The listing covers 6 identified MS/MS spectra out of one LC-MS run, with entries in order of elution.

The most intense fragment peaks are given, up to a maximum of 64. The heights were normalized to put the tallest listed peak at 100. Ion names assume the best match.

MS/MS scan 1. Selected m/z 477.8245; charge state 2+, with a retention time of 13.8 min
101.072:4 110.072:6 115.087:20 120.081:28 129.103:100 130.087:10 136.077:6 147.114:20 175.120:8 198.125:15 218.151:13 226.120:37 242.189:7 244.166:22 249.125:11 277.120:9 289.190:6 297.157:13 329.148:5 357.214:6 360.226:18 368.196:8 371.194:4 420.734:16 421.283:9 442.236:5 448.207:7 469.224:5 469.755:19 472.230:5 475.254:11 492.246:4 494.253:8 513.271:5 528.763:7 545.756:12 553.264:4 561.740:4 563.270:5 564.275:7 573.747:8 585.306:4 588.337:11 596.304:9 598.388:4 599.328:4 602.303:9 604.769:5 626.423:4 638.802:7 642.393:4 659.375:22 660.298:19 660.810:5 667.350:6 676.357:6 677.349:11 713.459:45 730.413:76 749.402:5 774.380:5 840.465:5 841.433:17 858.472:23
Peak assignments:
| m/z | ion |
|---|---|
| 129.10 | y1-18 |
| 130.09 | y1-17 |
| 147.11 | y1 |
| 242.19 | b2 |
| 244.17 | y2 |
| 421.28 | y8^2+ |
| 598.39 | b6 |
| 626.42 | y6 |
| 713.46 | y7 |
What it could be:
* LKSVGILPK: 0.90
Monoisotopic mass: 953.6274 Da
Mass error: +7.4 ppm
Explained intensity: 27%
Observed mass: 953.634 Da

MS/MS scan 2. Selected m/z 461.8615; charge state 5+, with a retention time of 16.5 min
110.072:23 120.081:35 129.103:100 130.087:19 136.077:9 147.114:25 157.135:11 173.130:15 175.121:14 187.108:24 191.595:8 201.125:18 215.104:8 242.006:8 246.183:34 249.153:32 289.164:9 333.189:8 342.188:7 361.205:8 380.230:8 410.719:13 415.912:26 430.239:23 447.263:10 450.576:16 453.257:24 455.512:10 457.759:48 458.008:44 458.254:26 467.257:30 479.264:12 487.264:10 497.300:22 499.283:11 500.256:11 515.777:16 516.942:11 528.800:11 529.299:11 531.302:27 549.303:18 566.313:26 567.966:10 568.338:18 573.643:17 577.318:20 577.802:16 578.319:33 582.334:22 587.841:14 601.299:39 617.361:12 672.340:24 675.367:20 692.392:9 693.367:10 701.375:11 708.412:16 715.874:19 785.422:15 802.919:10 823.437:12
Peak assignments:
| m/z | ion |
|---|---|
| 110.07 | Imm-H |
| 129.10 | y1-18 |
| 130.09 | y1-17 |
| 147.11 | y1 |
| 201.13 | a2 |
| 246.18 | y2 |
| 458.25 | precursor-18^5+ |
| 479.26 | b8^2+ |
| 500.26 | b4 |
| 528.80 | b9^2+ |
| 529.30 | b9^2+ isotope |
| 577.32 | b10^2+ |
| 578.32 | b16^3+ |
| 601.30 | b5 |
| 802.92 | b15^2+ |
What it could be:
* EVRDTSLRVPHGEAGKIVDVK: 0.90
Monoisotopic mass: 2304.2550 Da
Mass error: +7.0 ppm
Explained intensity: 32%
Observed mass: 2304.271 Da

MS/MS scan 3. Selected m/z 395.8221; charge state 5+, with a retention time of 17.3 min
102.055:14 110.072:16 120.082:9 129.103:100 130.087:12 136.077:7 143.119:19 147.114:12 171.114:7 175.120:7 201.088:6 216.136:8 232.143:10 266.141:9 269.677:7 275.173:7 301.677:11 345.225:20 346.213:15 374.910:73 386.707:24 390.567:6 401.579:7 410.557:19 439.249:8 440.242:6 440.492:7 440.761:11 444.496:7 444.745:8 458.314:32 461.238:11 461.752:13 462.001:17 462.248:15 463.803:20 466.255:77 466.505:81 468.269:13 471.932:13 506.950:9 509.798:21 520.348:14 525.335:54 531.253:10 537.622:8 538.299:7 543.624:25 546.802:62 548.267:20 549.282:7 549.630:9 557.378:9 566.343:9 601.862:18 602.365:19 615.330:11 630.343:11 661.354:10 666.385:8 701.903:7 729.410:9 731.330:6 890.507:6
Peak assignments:
| m/z | ion |
|---|---|
| 102.06 | Imm-E |
| 129.10 | y1-18 |
| 130.09 | y1-17 |
| 147.11 | y1 |
| 275.17 | y3 |
| 346.21 | y4 |
| 401.58 | y12^3+ |
| 461.24 | y5 |
| 468.27 | y14^3+ |
| 509.80 | y10^2+ |
| 531.25 | y6-17 |
| 548.27 | y6 |
| 549.63 | y16^3+ |
| 566.34 | y11^2+ |
| 601.86 | y12^2+ |
| 602.37 | y12^2+ isotope |
| 661.35 | y7 |
| 666.39 | y13^2+ |
| 701.90 | y14^2+ |
| 890.51 | y9 |
What it could be:
* ISKEDAEALKTKLSDAGAK: 0.99
Monoisotopic mass: 1974.0633 Da
Mass error: +5.4 ppm
Explained intensity: 29%
Observed mass: 1974.074 Da
Probable second peptide in the scan: M[+15.9949]LNRVVLIGR [z=3] - y1 175.12, y2 232.14, y3 345.23, y4 458.31, y5 557.38, b5 630.34, b6 729.41

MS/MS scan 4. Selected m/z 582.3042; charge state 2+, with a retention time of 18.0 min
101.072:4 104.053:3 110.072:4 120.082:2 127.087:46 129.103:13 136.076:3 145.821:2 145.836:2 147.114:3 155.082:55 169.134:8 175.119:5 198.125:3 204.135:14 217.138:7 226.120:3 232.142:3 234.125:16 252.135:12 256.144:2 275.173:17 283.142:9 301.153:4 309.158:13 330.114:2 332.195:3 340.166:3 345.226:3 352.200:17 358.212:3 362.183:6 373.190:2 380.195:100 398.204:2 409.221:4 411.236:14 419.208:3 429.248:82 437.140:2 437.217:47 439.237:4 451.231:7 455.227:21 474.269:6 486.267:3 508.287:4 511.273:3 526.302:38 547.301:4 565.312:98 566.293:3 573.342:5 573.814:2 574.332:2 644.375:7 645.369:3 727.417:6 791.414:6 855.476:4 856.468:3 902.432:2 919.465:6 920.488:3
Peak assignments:
| m/z | ion |
|---|---|
| 101.07 | Imm-Q |
| 104.05 | Imm-M |
| 175.12 | y1 |
| 217.14 | a2 |
| 232.14 | y2 |
| 345.23 | y3 |
| 373.19 | b3 |
| 451.23 | y8-18^2+ |
| 474.27 | y4 |
| 573.34 | y5 |
| 644.38 | y6 |
| 727.42 | y7-64 |
| 791.41 | y7 |
| 855.48 | y8-64 |
| 902.43 | y8-17 |
| 919.47 | y8 |
What it could be:
* LMQM[+15.9949]AVELGR: 0.90
Monoisotopic mass: 1162.5839 Da
Mass error: +8.6 ppm
Explained intensity: 10%
Observed mass: 1162.594 Da

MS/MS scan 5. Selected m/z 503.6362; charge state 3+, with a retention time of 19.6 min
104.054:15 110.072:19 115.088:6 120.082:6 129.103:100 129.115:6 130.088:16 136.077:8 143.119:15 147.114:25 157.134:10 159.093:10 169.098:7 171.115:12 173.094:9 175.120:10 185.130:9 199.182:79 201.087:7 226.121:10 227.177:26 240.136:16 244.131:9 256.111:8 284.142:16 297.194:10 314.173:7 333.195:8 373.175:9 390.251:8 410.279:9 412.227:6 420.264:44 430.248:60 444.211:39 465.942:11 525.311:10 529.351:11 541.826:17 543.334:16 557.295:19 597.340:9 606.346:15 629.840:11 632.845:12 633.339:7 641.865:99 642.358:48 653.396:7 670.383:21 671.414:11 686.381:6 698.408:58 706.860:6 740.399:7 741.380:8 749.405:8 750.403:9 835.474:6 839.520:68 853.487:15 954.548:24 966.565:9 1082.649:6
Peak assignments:
| m/z | ion |
|---|---|
| 129.10 | y1-18 |
| 130.09 | y1-17 |
| 147.11 | y1 |
| 157.13 | int(LA-28) |
| 159.09 | Imm-W |
| 169.10 | int(PA) |
| 173.09 | int(AE-28) |
| 185.13 | int(LA) |
| 199.18 | a2 |
| 201.09 | int(AE) |
| 227.18 | b2 |
| 244.13 | int(KD) |
| 284.14 | int(PW) |
| 297.19 | int(PAK) |
| 314.17 | int(LAE) |
| 333.20 | y2 |
| 373.18 | int(EKD) |
| 410.28 | int(PAKL) |
| 420.26 | y7^2+ |
| 430.25 | y3 |
| 444.21 | int(AEKD) |
| 465.94 | y12^3+ |
| 541.83 | y9^2+ |
| 543.33 | y4 |
| 597.34 | y10-18^2+ |
| 606.35 | y10^2+ |
| 641.87 | y11^2+ |
| 670.38 | b6 |
| 698.41 | y12^2+ |
| 750.40 | b7-17 |
| 839.52 | y7 |
| 954.55 | y8 |
| 966.57 | b9 |
| 1082.65 | y9 |
What it could be:
* ILAEKDPAKLPWK: 0.99
Monoisotopic mass: 1507.8762 Da
Mass error: +7.0 ppm
Explained intensity: 72%
Observed mass: 1507.887 Da

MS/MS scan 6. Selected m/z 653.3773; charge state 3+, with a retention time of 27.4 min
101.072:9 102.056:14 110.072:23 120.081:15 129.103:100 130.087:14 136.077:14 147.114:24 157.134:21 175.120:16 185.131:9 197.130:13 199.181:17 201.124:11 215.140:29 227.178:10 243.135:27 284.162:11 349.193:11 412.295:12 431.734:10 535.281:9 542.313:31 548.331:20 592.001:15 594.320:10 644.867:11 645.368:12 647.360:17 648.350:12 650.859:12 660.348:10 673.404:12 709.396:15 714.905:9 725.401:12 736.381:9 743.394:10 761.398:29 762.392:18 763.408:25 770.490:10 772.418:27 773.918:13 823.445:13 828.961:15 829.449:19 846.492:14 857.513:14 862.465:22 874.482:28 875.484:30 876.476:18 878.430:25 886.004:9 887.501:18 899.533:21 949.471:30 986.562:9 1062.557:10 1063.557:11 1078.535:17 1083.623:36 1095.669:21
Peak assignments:
| m/z | ion |
|---|---|
| 101.07 | Imm-Q |
| 102.06 | Imm-E |
| 129.10 | y1-18 |
| 130.09 | y1-17 |
| 147.11 | y1 |
| 157.13 | a2 |
| 185.13 | b2 |
| 412.30 | b4 |
| 592.00 | y16^3+ |
| 709.40 | y13^2+ |
| 736.38 | b14^2+ |
| 773.92 | y14^2+ |
| 823.45 | y15^2+ |
| 887.50 | y16^2+ |
What it could be:
* ALKVEGGMSEQELVKLVK: 0.90
Monoisotopic mass: 1957.0918 Da
Mass error: +9.3 ppm
Explained intensity: 25%
Observed mass: 1957.110 Da
Probable second peptide in the scan: RFVAGETLPEALEQIKR [z=3] - y1 175.12, b6 660.35, y5 673.40, b7 761.40, b8 874.48, y9 1083.62

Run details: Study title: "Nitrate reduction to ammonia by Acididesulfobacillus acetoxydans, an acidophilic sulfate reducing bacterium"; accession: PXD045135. Taxonomy: Acididesulfobacillus acetoxydans. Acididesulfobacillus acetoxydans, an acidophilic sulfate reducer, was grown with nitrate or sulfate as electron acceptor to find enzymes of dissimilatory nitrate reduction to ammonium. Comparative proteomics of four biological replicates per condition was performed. Recorded for this sample: strain: DSM 29876; material: cells; medium: anoxic basal medium with glycerol and yeast extract; time: mid-exponential phase; treatment: sulfate as electron acceptor (20 mM sulfate). The protease here was trypsin. Acquisition details: instrument Orbitrap Exploris 480, fragmentation HCD.